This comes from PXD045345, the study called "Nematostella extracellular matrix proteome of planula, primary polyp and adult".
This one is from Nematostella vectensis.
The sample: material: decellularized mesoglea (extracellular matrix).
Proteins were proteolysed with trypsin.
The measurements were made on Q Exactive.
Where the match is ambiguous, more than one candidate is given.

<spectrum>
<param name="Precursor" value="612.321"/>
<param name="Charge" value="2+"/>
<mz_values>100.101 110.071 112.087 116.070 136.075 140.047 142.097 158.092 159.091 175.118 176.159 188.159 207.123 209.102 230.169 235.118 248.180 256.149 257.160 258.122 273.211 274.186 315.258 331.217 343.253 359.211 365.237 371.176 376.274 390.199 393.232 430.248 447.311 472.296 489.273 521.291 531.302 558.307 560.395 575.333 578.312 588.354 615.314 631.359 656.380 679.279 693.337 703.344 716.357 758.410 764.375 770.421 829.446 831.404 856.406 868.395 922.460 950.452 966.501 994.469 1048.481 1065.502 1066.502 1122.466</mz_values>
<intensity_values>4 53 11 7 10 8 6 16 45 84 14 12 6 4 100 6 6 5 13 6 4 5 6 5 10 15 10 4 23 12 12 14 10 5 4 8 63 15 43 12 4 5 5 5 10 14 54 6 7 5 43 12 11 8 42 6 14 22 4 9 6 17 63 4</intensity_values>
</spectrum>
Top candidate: (+229.16)-YQGDAWVR
ID confidence: confident
Calculated monoisotopic mass: 1222.6298 Da | Matched intensity: 49% | Bonds covered: 7 of 7 | From protein: Phosphorylase b kinase regulatory subunit (NEMVEDRAFT_v1g191111, A7SLK1) | Position in protein: 49-56 | Taxon: Nematostella vectensis | Neutral mass: 1222.627 Da
Peak identities: 230.17 (tag ion), 175.12 (y1), 531.30 (y4), 693.34 (b4), 159.09 (imm(W)), 764.38 (b5), 950.45 (b6), 158.09 (y1-NH3), 922.46 (a6), 257.16 (y2-NH3), 393.23 (b1), 112.09 (imm(R-NH3)), 136.08 (imm(Y)), 365.24 (a1), 831.40 (y7), 521.29 (b2), 703.34 (y6), 274.19 (y2), 578.31 (b3)